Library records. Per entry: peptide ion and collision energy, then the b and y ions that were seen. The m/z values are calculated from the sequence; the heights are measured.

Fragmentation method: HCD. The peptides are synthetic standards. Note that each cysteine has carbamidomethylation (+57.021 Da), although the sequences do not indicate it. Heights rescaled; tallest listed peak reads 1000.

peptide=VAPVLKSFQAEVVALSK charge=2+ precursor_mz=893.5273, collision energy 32
[147.1128] 130 <y1>; [171.1128] 107 <b2>; [234.1448] 389 <y2>; [268.1656] 325 <b3>; [347.2289] 224 <y3>; [367.2340] 256 <b4>; [418.2660] 341 <y4>; [480.3181] 201 <b5>; [485.7896] 8 <b9(2+)>; [517.3344] 170 <y5>
[521.3082] 24 <b10(2+)>; [585.8295] 256 <b11(2+)>; [608.4130] 32 <b6>; [616.4028] 104 <y6>; [635.3637] 220 <b12(2+)>; [653.8719] 161 <y12(2+)>; [684.8979] 59 <b13(2+)>; [695.4450] 96 <b7>; [710.4139] 225 <y13(2+)>; [720.4165] 25 <b14(2+)>
[745.4454] 66 <y7>; [759.9481] 30 <y14(2+)>; [808.4745] 1000 <y15(2+)>; [816.4825] 137 <y8>; [820.4745] 10 <b16(2+)>; [842.5134] 31 <b8>; [843.9931] 190 <y16(2+)>; [944.5411] 112 <y9>; [970.5720] 35 <b9>; [1041.6091] 17 <b10>
[1091.6095] 200 <y10>; [1170.6517] 115 <b11>; [1178.6416] 633 <y11>; [1269.7201] 135 <b12>; [1306.7366] 380 <y12>; [1368.7886] 33 <b13>; [1419.8206] 194 <y13>; [1439.8257] 36 <b14>; [1518.8890] 35 <y14>; [1552.9098] 18 <b15>
[1615.9418] 56 <y15>

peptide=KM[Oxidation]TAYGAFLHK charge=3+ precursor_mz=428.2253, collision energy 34
[147.1128] 682 <y1>; [272.6657] 251 <y4(2+)>; [276.1376] 299 <b2>; [284.1717] 1000 <y2>; [308.1843] 78 <y5(2+)>; [336.6950] 195 <y6(2+)>; [377.1853] 211 <b3>; [397.2558] 586 <y3>; [418.2267] 101 <y7(2+)>; [448.2224] 924 <b4>
[544.3242] 633 <y4>; [615.3613] 248 <y5>; [668.3073] 387 <b6>; [672.3828] 769 <y6>; [739.3444] 199 <b7>; [835.4461] 117 <y7>

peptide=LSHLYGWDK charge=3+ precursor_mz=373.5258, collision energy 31
[147.1128] 1000 <y1>; [201.1234] 142 <b2>; [262.1397] 572 <y2>; [338.1823] 878 <b3>; [448.2191] 151 <y3>; [459.7271] 259 <y7(2+)>; [503.2431] 353 <y8(2+)>; [505.2405] 491 <y4>; [614.3297] 247 <b5>; [668.3038] 488 <y5>
[781.3879] 607 <y6>